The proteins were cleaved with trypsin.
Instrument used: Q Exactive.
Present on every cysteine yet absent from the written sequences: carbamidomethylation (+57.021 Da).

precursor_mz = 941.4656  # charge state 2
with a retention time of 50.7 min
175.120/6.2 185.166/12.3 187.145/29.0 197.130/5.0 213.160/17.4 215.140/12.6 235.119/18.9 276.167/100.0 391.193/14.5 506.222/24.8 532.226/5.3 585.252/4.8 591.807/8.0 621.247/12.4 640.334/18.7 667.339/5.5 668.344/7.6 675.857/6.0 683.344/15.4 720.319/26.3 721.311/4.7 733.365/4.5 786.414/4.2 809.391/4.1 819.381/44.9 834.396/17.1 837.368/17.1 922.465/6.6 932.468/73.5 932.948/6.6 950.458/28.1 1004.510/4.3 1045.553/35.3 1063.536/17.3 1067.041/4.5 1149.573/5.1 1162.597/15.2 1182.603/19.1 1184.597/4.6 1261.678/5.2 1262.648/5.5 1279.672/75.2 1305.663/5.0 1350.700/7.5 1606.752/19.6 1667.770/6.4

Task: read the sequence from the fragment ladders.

Neutral precursor mass: 1880.917 Da, from m/z 941.4656 at charge 2+.

Series: y; read from: C-terminus; start: water plus a proton (19.018):
y1 175.120: +156.102 = R
y2 276.167: +101.047 = T
y3 391.193: +115.026 = D
y4 506.222: +115.029 = D
y5 621.247: +115.025 = D
y6 720.319: +99.072 = V
y7 819.381: +99.062 = V
y8 932.468: +113.087 = L/I
y9 1045.553: +113.085 = L/I
y10 1182.603: +137.050 = H
y11 1279.672: +97.069 = P
y12 1350.700: +71.028 = A
y? 1667.770: +317.070 = a gap that this step does not resolve
From the last y ion to the whole peptide (MH+): 214.15 = a gap that this step does not resolve

b ladder (N-terminus first), start = proton (1.007):
b2 215.140: +214.133 = a gap (could be L/I + T, in either order)
b? 532.226: +317.086 = a gap that this step does not resolve
b? 837.368: +305.142 = a gap that this step does not resolve
b? 950.458: +113.090 = L/I
b? 1063.536: +113.078 = L/I
b? 1162.597: +99.061 = V
b? 1261.678: +99.081 = V
b? 1606.752: +345.074 = a gap that this step does not resolve
Final b -> MH+ less water: 257.16 = a gap (could be R + T, in either order)

Partial sequence: {214.133}{317.086}APHLLVVDDDTR. Read L as L or I.

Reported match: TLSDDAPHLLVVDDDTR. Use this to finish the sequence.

214.133 = TL (calculated 214.132)
317.086 = SDD (calculated 317.086)
The peptide's calculated mass is 1880.912 Da.

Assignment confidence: very strong
Fragment assignments: {"276.167": "y2", "1279.672": "y11", "932.468": "y8", "819.381": "y7", "1045.553": "y9", "187.145": "a2", "950.458": "b9", "720.319": "y6", "506.222": "y4", "1606.752": "b15", "1182.603": "y10", "235.119": "int PH", "640.334": "y11^2", "213.160": "int LV", "1063.536": "b10", "834.396": "y15^2", "837.368": "b8", "1162.597": "b11", "391.193": "y3", "215.140": "b2", "621.247": "y5", "185.166": "int LV-28", "591.807": "y10^2", "1350.700": "y12", "922.465": "a9", "932.948": "precursor-17^2", "1667.770": "y15", "175.120": "y1", "675.857": "y12^2", "1262.648": "y11-17", "667.339": "y12-17^2", "532.226": "b5", "1261.678": "b12", "197.130": "b2-18", "585.252": "b6-18", "733.365": "y13^2"}